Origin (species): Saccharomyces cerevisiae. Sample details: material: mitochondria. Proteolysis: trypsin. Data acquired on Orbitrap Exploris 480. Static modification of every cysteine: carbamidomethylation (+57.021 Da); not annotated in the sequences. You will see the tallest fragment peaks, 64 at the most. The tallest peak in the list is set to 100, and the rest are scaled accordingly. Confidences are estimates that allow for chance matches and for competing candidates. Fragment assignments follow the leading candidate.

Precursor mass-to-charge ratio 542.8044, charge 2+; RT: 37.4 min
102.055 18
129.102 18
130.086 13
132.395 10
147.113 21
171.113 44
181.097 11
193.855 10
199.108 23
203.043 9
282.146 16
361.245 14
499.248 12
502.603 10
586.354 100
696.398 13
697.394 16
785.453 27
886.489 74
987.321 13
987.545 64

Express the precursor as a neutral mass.
M = (m/z − 1.00728) × 2 = 1083.594 Da.

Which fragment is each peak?
y(1) +K = 147.113 | y(3) +TL = 361.245 | y(5) +PQ = 586.354 | y(7) +AQ = 785.453 | y(8) +T = 886.489 | y(9) +T = 987.545 | b(2) +PT = 199.108 | b(5) +TAQ = 499.248 | y(1)-H2O = 129.102 | y(1)-NH3 = 130.086 | y(6)-H2O = 696.398 | y(6)-NH3 = 697.394 | b(2)-H2O = 181.097 | b(3)-H2O = 282.146 | a(2) = 171.113

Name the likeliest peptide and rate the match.
PTTAQPQTLK, 99%